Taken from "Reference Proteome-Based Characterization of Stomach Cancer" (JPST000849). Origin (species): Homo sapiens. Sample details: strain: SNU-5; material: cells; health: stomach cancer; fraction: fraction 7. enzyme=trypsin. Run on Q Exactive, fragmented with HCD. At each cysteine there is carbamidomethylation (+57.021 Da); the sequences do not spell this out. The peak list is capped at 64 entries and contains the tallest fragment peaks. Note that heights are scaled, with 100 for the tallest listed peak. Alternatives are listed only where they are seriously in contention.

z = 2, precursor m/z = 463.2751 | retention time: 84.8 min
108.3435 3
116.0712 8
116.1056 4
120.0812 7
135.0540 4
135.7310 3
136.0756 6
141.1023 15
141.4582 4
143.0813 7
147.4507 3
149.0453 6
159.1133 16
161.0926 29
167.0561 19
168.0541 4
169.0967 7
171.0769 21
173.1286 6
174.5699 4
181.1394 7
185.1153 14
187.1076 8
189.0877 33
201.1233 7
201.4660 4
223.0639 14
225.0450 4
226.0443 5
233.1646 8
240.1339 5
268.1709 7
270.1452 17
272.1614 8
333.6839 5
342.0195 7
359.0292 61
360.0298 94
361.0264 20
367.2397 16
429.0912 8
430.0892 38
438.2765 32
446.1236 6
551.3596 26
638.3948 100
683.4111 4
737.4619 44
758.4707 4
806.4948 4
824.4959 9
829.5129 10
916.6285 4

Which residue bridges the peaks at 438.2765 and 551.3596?
The spacing of 113.0831 matches leucine or isoleucine (L/I), whose residue mass is 113.0841.

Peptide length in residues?
Residues: 9.

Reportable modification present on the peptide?
Yes, the peptide carries a heavy SILAC label on R9.

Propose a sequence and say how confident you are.
TSVSLAVSR(+6.02), probability 99%

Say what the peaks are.
181.1394 is y1, 268.1709 is y2, 367.2397 is y3, 438.2765 is y4, 551.3596 is y5, 638.3948 is y6, 737.4619 is y7, 824.4959 is y8, 189.0877 is b2, 171.0769 is b2-H2O, 270.1452 is b3-H2O, 161.0926 is a2, 159.1133 is internal SV-CO, 169.0967 is internal SV-H2O, 173.1286 is internal SL-CO, 187.1076 is internal SV, 201.1233 is internal SL, 272.1614 is internal SLA

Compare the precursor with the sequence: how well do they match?
A theoretical m/z of 463.2741 puts the error at +2.2 ppm.

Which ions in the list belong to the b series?
b2.

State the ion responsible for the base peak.
For m/z 638.3948, the assignment is y6: the last 6 residues (SLAVSR), charge 1+.